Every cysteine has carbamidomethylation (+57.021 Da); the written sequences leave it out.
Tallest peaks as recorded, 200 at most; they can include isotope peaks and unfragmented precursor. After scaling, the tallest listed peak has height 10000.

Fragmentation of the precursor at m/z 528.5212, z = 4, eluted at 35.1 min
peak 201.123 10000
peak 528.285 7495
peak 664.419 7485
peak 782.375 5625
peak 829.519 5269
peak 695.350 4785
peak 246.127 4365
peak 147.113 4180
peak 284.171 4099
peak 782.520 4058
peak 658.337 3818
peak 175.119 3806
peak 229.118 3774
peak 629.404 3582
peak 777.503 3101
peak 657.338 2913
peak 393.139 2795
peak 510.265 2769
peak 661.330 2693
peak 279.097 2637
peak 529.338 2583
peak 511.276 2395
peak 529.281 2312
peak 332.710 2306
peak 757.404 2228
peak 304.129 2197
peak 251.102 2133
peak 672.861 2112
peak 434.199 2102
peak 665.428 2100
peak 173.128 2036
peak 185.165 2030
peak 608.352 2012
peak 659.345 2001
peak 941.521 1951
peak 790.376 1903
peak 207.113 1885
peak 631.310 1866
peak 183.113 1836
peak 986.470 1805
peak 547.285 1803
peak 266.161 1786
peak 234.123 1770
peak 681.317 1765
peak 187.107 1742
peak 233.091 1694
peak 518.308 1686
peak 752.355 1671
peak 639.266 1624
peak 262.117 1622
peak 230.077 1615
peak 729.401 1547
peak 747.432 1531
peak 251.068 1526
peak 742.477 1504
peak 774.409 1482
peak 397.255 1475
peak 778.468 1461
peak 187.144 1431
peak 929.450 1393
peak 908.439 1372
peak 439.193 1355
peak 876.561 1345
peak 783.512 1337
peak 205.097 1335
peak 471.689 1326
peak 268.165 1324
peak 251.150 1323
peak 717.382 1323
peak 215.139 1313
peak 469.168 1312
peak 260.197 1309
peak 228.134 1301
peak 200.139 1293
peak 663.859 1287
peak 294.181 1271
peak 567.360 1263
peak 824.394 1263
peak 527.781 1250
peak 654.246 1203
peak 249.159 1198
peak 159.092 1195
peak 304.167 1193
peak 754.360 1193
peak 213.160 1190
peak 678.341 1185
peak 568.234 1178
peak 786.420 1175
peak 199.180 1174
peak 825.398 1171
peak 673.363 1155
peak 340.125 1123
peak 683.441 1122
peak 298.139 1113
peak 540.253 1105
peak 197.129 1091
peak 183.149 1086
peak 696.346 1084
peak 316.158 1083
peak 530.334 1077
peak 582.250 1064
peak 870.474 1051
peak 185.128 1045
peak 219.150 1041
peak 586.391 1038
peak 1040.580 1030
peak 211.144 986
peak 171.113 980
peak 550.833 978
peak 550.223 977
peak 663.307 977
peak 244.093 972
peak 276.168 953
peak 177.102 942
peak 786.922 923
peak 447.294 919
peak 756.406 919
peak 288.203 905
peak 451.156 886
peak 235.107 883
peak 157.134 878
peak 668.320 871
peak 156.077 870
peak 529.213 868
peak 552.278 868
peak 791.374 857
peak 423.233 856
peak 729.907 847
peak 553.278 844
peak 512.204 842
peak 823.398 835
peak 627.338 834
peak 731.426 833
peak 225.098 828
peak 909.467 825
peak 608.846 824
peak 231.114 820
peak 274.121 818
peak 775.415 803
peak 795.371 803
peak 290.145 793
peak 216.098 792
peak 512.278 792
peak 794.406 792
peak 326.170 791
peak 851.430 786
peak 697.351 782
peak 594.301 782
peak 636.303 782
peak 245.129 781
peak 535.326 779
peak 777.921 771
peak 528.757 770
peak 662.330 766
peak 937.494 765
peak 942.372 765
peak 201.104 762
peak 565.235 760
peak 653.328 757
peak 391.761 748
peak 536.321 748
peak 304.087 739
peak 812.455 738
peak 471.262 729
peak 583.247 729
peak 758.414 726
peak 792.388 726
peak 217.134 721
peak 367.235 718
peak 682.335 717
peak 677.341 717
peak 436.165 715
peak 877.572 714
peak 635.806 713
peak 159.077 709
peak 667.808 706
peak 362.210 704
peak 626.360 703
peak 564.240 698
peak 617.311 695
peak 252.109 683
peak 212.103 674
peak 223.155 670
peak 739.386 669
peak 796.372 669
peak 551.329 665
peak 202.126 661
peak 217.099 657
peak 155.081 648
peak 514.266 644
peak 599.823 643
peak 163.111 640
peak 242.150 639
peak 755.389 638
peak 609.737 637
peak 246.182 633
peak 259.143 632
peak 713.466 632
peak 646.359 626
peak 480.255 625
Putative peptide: YDNFNLEDSHVLPGLIHK, probability 0.99
Formula: C96H143N25O29
Mass error: +3.5 ppm
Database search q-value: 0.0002
Neutral mass: 2110.056 Da
Order not shown by the fragments: Y1-D2, S9-H10, G14-L15
Identified fragments: 147.113 (y1); 284.171 (y2); 397.255 (y3); 567.360 (y5); 664.419 (y6); 332.710 (y6(2+)); 777.503 (y7); 876.561 (y8); 550.833 (y10(2+)); 608.352 (y11(2+)); 672.861 (y12(2+)); 729.401 (y13(2+)); 786.420 (y14(2+)); 279.097 (b2); 393.139 (b3); 654.246 (b5); 266.161 (y2-H2O); 599.823 (y11-NH3(2+)); 663.859 (y12-H2O(2+)); 777.921 (y14-NH3(2+)); 609.737 (b10-NH3(2+)); 251.102 (a2); 268.165 (LPG internal); 340.125 (DSH internal); 367.235 (VLPG internal); 439.193 (DSHV internal); 469.168 (EDSH internal); 518.308 (PGLIH internal); 665.428 (y6+i); 673.363 (y12(2+)+i); 729.907 (y13(2+)+i); 786.922 (y14(2+)+i); 877.572 (y8+i)

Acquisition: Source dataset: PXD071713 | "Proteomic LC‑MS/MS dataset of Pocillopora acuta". In terms of species, the sample is from Pocillopora acuta. Conditions of this sample: material: whole larvae (pool of 10); time: stage 4 settler. Protease used: trypsin. Spectra were acquired by HCD fragmentation; the instrument was Q Exactive HF.